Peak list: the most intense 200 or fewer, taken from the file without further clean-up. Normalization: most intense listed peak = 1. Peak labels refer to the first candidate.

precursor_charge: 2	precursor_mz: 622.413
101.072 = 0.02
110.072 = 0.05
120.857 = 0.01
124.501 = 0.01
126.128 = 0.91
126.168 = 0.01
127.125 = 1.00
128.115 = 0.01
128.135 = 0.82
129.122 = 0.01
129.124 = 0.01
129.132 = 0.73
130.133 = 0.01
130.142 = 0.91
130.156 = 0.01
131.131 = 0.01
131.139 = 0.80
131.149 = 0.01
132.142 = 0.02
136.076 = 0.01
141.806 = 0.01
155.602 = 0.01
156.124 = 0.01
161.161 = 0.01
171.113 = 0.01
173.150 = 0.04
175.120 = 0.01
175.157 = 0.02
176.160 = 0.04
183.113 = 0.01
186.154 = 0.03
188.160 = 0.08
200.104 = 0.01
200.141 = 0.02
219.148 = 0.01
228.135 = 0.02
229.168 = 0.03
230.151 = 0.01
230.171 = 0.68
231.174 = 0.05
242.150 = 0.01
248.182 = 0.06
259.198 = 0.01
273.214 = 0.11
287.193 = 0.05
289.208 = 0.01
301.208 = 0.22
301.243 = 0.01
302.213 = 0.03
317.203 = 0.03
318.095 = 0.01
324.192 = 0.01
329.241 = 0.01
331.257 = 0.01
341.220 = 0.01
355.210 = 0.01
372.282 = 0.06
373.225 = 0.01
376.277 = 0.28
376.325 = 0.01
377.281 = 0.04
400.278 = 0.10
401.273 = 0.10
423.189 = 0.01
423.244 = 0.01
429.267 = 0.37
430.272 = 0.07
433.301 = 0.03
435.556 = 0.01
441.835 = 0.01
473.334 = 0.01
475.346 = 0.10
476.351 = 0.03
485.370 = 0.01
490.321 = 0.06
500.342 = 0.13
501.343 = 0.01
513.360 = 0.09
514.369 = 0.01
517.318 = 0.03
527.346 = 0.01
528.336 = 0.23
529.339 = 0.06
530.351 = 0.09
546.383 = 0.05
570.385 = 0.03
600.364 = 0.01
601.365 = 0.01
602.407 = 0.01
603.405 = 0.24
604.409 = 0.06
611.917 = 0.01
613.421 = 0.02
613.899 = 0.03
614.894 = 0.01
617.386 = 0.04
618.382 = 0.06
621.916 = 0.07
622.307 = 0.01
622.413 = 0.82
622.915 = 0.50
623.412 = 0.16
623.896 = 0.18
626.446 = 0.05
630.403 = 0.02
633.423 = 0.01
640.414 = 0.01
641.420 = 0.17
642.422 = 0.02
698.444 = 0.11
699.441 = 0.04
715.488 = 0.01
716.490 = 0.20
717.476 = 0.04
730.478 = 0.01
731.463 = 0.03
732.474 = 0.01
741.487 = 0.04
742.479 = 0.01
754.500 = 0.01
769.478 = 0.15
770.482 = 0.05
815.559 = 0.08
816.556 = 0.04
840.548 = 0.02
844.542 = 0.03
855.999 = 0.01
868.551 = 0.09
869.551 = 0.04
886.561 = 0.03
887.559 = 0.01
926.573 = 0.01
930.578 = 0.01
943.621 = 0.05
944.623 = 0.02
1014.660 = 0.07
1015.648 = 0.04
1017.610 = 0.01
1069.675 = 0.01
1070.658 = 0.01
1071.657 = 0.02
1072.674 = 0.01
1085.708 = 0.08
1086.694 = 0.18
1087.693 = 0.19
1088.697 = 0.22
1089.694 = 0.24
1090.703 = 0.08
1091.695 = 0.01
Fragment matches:
y1: 376.277
y2: 475.346
y3: 546.383
y4: 603.405
y5: 716.490
y6: 815.559
y7: 943.621
b1: 301.208
b2: 429.267
b3: 528.336
b4: 641.420
b5: 698.444
b6: 769.478
b7: 868.551
a1: 273.214
a2: 401.273
a3: 500.342
a6: 741.487
a7: 840.548
precursor-17^2+: 613.899
precursor^2+: 622.413
internal LG: 171.113
internal QV-28: 200.141
internal QV: 228.135
internal LGA: 242.150
internal QVL: 341.220
imm. Q: 101.072
whole tag: 230.171
reporter ion: 126.128
reporter ion: 127.125
reporter ion: 128.135
reporter ion: 129.132
reporter ion: 130.133
reporter ion: 130.142
reporter ion: 131.131
reporter ion: 131.139
reporter ion: 131.149
reporter ion iso1: 132.142
whole tag iso1: 231.174
b1 iso1: 302.213
y1 iso1: 377.281
b2 iso1: 430.272
y2 iso1: 476.351
a3 iso1: 501.343
b3 iso1: 529.339
y4 iso1: 604.409
precursor^2+ iso1: 622.915
precursor^2+ iso2: 623.412
b4 iso1: 642.422
b6 iso1: 770.482
y6 iso1: 816.556
b7 iso1: 869.551
y7 iso1: 944.623
Peptide call: [+229.1629]-AQVLGAVK[+229.1629] - 99%
Modified residues: a TMT 6/10/11-plex tag on the N-terminus and a TMT 6/10/11-plex tag on K8; Elemental formula: C51[13C]8H104N12[15N]2O14; Calculated mass: 1242.8066 Da; Share of listed intensity explained: 77%; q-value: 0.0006; Protein match: Collagen alpha-3(VI) chain (COL6A3, P12111); Species: Homo sapiens; Precursor neutral mass: 1242.811 Da

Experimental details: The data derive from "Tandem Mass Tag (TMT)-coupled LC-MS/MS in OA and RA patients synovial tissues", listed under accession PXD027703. organism=Homo sapiens. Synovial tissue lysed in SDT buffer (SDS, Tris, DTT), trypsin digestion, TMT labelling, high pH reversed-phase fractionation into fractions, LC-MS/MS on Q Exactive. Conditions of this sample: run type: fraction series; material: synovial tissue; mixed groups: rheumatoid arthritis pools and osteoarthritis pools; extract: high pH reversed-phase peptide fraction. Peptides were generated by digestion with trypsin. Tandem mass spectra were obtained on Q Exactive by means of HCD fragmentation.